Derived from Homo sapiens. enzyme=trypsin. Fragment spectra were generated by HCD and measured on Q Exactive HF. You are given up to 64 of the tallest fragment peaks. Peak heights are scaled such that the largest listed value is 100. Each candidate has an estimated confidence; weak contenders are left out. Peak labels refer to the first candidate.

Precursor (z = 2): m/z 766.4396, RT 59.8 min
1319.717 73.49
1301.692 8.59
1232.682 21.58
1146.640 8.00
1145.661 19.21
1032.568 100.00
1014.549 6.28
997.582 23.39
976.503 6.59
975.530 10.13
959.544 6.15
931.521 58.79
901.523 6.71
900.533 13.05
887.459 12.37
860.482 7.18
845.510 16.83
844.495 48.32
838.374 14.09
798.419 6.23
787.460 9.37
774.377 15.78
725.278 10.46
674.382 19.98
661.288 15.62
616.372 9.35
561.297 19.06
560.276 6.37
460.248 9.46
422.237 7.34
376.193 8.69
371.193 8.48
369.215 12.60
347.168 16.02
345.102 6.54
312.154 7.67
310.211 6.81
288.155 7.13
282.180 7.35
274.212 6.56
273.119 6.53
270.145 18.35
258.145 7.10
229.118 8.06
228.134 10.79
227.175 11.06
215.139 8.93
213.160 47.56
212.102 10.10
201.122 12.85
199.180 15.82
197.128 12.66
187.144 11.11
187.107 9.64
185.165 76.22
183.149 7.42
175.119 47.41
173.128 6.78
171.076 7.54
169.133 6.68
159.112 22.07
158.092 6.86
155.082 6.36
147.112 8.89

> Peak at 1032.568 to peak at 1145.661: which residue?
It works out to 113.093, which fits leucine or isoleucine (L/I) (residue mass 113.084).

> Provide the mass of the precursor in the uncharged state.
1530.865 Da; that is (m/z − 1.00728) times 2.

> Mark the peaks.
y1 +R 175.119 | y3 +GD 347.168 | y4 +I 460.248 | y5 +T 561.297 | y6 +L 674.382 | y7 +L 787.460 | y8 +G 844.495 | y9 +S 931.521 | y10 +T 1032.568 | y11 +L 1145.661 | y12 +S 1232.682 | y13 +S 1319.717 | b2 +LV 213.160 | y1-NH3 158.092 | y2-NH3 273.119 | y10-H2O 1014.549 | y13-H2O 1301.692 | b3-H2O 282.180 | b4-H2O 369.215 | a2 185.165 | int. VS-CO 159.112 | int. SL-CO 173.128 | int. VS 187.107 | int. LT-CO 187.144 | int. LT-H2O 197.128 | int. LL-CO 199.180 | int. SL 201.122 | int. LT 215.139 | int. LL 227.175 | int. SGL 258.145 | int. SSL-H2O 270.145 | int. SSL 288.155

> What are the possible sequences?
#1 LVSSLTSGLLTIGDR	very high

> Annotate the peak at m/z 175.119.
m/z 175.119 is assigned as y1, that is, the last residue (R), charge 1+.

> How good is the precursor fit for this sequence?
Compared with the calculated m/z (766.4381), the error amounts to +1.9 ppm.

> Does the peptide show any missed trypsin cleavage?
No missed sites.